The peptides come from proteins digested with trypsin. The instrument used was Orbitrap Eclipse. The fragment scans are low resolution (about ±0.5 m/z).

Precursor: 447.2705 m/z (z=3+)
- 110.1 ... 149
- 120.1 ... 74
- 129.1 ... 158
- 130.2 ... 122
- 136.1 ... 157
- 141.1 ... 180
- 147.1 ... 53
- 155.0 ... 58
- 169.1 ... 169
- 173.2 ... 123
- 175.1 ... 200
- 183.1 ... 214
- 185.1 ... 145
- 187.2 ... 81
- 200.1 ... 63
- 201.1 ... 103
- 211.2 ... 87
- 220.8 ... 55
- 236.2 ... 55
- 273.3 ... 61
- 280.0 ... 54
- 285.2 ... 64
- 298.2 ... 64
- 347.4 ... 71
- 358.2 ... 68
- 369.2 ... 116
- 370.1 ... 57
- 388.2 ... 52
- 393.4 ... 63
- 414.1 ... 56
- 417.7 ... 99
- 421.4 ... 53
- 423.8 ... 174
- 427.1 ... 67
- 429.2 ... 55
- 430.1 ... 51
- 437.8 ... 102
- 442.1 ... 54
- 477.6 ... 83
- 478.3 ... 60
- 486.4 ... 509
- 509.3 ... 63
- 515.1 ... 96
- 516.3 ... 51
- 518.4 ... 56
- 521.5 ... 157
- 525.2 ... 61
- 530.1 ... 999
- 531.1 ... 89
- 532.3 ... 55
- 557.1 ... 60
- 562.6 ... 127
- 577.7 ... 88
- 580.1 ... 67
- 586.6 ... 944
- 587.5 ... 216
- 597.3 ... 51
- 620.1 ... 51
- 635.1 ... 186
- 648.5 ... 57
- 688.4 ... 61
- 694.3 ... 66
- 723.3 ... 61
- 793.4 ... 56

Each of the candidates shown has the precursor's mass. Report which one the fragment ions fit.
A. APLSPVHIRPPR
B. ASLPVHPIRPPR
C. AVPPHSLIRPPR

Candidate A, APLSPVHIRPPR. b and y ions matched to peaks: 11 for A, 6 for B and 6 for C.

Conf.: 99%
Peak assignments: 530.1 is y9++; 586.6 is y10++; 486.4 is y8++ or b9++; 175.1 is y1; 635.1 is y11++; 141.1 is a2; 423.8 is y11+++; 169.1 is b2; 110.1 is Imm-H; 185.1 is y3++ or b4++; 369.2 is y3 or b4; 437.8 is y7++; 525.2 is y4; 388.2 is y6++